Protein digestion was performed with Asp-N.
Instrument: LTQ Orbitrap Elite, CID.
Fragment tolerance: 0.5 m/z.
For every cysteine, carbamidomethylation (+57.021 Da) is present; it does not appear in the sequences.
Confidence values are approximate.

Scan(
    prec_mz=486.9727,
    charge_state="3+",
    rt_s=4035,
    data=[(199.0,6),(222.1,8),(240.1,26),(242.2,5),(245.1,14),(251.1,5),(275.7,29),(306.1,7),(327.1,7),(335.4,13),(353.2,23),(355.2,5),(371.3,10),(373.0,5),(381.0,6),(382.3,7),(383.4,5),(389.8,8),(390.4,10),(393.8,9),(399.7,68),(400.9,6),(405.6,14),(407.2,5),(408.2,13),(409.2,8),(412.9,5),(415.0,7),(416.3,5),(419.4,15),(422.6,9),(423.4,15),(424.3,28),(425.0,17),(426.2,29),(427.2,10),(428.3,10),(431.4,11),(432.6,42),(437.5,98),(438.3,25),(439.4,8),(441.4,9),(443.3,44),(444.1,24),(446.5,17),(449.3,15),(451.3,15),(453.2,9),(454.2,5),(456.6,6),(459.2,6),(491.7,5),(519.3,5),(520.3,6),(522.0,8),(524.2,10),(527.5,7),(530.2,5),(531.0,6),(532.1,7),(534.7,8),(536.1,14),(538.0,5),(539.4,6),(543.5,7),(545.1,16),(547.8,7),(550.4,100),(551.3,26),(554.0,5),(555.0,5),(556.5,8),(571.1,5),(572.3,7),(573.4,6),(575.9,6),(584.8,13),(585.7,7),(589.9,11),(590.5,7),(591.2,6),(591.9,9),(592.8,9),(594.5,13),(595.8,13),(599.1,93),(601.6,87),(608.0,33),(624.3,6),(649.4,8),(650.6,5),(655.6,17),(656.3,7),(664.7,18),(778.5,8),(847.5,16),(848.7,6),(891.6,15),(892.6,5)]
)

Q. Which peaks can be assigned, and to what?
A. y2 = 245.1, y3 = 382.3, y4 = 453.2, y5 = 550.4, y6 = 649.4, y8 = 847.5, y8²⁺ = 424.3, y10²⁺ = 545.1, y11²⁺ = 601.6, b3 = 371.3, b11²⁺ = 608.0, b12²⁺ = 664.7, b12³⁺ = 443.3, b2-H2O = 240.1, b3-H2O = 353.2, b8-H2O²⁺ = 446.5, b11-H2O²⁺ = 599.1, b12-H2O²⁺ = 655.6, b7²⁺ or b11³⁺ = 405.6, y5 iso1 = 551.3, y8 iso1 = 848.7

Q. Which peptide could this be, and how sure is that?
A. EKIIKPTVPAHLL (0.99)

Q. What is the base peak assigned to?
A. The ion observed at m/z 550.4 is y5. It represents the last 5 residues (PAHLL), charge 1+.

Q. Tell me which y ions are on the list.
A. y2, y3, y4, y5, y6, y8, y10 and y11.

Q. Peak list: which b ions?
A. b3, b11 and b12.